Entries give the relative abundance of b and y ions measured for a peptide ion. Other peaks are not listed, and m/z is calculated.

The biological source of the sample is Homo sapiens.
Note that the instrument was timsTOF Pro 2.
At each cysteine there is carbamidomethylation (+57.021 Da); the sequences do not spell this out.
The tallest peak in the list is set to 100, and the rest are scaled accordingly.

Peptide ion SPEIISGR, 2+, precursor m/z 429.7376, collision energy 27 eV
mass=314.135, height=67 b3; mass=319.172, height=51 y3; mass=427.219, height=32 b4; mass=432.257, height=52 y4; mass=545.341, height=100 y5; mass=674.383, height=51 y6; mass=771.436, height=22 y7

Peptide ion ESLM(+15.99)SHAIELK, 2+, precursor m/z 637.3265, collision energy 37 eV
mass=330.166, height=80 b3; mass=389.239, height=60 y3; mass=573.361, height=42 y5; mass=701.292, height=73 b6; mass=710.420, height=77 y6; mass=772.329, height=100 b7; mass=797.452, height=59 y7; mass=885.413, height=89 b8;
mass=944.487, height=73 y8; mass=1014.456, height=86 b9; mass=1057.571, height=49 y9; mass=1127.540, height=15 b10; mass=1144.603, height=42 y10

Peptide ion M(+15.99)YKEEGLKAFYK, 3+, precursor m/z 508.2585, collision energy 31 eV
mass=310.176, height=73 y2; mass=457.245, height=53 y3; mass=478.266, height=84 y8++; mass=528.282, height=51 y4; mass=533.766, height=99 b9++; mass=542.787, height=91 y9++; mass=568.244, height=100 b4; mass=656.377, height=77 y5;
mass=688.831, height=57 b11++; mass=697.286, height=43 b5; mass=826.482, height=69 y7; mass=867.392, height=37 b7; mass=1084.567, height=26 y9

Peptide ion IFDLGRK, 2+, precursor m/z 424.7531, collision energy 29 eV
mass=261.160, height=43 b2; mass=303.214, height=57 y2; mass=360.235, height=38 y3; mass=376.187, height=80 b3; mass=473.319, height=46 y4; mass=588.346, height=100 y5; mass=735.415, height=60 y6

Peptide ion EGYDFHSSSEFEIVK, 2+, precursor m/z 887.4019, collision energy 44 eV
mass=359.265, height=86 y3; mass=465.162, height=86 b4; mass=488.308, height=39 y4; mass=612.230, height=36 b5; mass=635.376, height=77 y5; mass=749.289, height=88 b6; mass=764.419, height=40 y6; mass=836.321, height=38 b7;
mass=851.451, height=48 y7; mass=938.483, height=46 y8; mass=1025.515, height=100 y9; mass=1139.428, height=21 b10; mass=1162.574, height=26 y10; mass=1286.496, height=14 b11; mass=1309.642, height=29 y11; mass=1415.539, height=34 b12;
mass=1528.623, height=37 b13; mass=1627.691, height=8 b14

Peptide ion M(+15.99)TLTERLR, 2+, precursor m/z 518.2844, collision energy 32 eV
mass=249.090, height=100 b2; mass=288.203, height=38 y2; mass=362.174, height=48 b3; mass=463.222, height=86 b4; mass=573.347, height=24 y4; mass=674.394, height=57 y5; mass=787.478, height=41 y6; mass=861.450, height=43 b7

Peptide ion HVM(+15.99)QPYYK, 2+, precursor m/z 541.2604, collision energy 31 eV
mass=237.135, height=74 b2; mass=310.176, height=67 y2; mass=384.170, height=36 b3; mass=512.229, height=57 b4; mass=570.292, height=68 y4; mass=609.281, height=35 b5; mass=698.351, height=24 y5; mass=772.345, height=59 b6;
mass=845.386, height=39 y6; mass=935.408, height=100 b7; mass=944.455, height=33 y7

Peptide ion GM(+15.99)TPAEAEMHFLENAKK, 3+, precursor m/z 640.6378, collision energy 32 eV
mass=205.064, height=46 b2; mass=275.208, height=57 y2; mass=306.112, height=94 b3; mass=589.330, height=54 y5; mass=659.335, height=84 y11++; mass=702.414, height=71 y6; mass=723.856, height=50 y12++; mass=759.375, height=50 y13++;
mass=807.901, height=100 y14++; mass=849.483, height=28 y7; mass=858.425, height=82 y15++; mass=887.400, height=37 b16++; mass=986.542, height=54 y8